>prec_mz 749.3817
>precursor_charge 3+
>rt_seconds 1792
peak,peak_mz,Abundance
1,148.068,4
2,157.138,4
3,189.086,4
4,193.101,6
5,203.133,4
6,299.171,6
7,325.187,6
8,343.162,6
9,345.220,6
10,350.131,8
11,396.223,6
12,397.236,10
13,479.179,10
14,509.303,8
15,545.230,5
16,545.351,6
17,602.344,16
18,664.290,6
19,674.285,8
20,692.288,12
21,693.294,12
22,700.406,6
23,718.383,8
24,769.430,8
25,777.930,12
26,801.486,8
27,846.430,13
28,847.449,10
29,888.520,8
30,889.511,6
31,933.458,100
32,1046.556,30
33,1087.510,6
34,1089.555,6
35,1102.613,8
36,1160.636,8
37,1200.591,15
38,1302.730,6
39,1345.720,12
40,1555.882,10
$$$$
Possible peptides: {"GYEEGGVPIGGALISEDGTVLGR": "90%"}
Calculated monoisotopic mass: 2245.1226 Da; Intensity explained: 61%; Backbone bonds with an ion: 9 of 22; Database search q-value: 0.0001
Ions assigned: 299.171 int. IGGA, 325.187 int. PIGG, 343.162 int. EGGV, 345.220 y3, 350.131 b3, 396.223 int. PIGGA, 479.179 b4, 545.351 y5, 674.285 b7-H2O, 692.288 b7, 777.930 y16^2, 846.430 y8, 847.449 y18-NH3^2, 933.458 y9, 1046.556 y10, 1087.510 b12, 1200.591 b13

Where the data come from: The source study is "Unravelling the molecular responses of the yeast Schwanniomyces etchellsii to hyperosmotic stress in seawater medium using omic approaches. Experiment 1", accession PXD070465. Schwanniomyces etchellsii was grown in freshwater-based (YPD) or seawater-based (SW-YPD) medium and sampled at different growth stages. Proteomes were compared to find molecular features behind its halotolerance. The sample: organism: Schwanniomyces etchellsii; strain: CECT 11406; material: yeast cells. Peptides were produced with trypsin as the protease. Tandem mass spectra were obtained on TripleTOF 6600+.